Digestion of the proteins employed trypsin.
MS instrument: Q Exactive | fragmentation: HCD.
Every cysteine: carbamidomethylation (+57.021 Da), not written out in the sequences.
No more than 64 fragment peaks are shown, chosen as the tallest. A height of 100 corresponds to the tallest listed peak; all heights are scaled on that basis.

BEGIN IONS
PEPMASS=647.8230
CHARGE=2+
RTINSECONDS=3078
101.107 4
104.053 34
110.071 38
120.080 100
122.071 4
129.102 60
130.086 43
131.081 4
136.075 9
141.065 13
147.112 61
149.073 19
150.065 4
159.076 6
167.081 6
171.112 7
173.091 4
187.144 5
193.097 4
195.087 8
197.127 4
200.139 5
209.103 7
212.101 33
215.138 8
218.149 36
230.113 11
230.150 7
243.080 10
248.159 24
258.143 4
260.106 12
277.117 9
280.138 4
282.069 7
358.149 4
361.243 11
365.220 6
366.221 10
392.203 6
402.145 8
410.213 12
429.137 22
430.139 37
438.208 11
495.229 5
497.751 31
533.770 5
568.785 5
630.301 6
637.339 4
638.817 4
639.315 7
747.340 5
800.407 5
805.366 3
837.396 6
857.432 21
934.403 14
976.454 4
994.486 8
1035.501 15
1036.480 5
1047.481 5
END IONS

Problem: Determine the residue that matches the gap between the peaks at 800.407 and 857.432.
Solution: The residue matching the gap of 57.025 is glycine (G), residue mass 57.021.

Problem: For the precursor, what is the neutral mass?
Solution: The neutral mass is 1293.631 Da, from (m/z − 1.00728) × 2.

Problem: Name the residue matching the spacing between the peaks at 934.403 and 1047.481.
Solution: Between the peaks lies a gap of 113.078, matching leucine or isoleucine (L/I), for which the residue mass is 113.084.

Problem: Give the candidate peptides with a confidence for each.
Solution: {"GTAAHGYFELTK": "99%"}

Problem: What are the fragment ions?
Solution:
101.107 → immonium K
110.071 → immonium H
120.080 → immonium F
129.102 → y1-H2O
130.086 → y1-NH3
131.081 → a2
136.075 → immonium Y
141.065 → b2-H2O
147.112 → y1
159.076 → b2
173.091 → int(TA)
187.144 → int(LT-CO)
195.087 → int(HG)
197.127 → int(LT-H2O)
209.103 → int(AH)
212.101 → b3-H2O
215.138 → int(LT)
230.113 → b3
230.150 → y2-H2O
248.159 → y2
277.117 → int(FE)
280.138 → int(AAH)
358.149 → int(HGY)
361.243 → y3
392.203 → y6-NH3^2+
410.213 → a5
438.208 → b5
495.229 → b6
497.751 → y8^2+
568.785 → y10^2+
638.817 → parent-H2O^2+
639.315 → parent-NH3^2+
800.407 → y6
805.366 → b8
857.432 → y7
934.403 → b9
994.486 → y8
1047.481 → b10

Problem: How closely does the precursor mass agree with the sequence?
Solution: Theoretical m/z = 647.8250, thus error = -3.0 ppm.

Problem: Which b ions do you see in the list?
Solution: b2, b3, b5, b6, b8, b9 and b10.

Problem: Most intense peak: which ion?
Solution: That's immonium F at m/z 120.080, in other words the immonium ion of phenylalanine.

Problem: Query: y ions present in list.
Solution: y1, y2, y3, y6, y7, y8 and y10.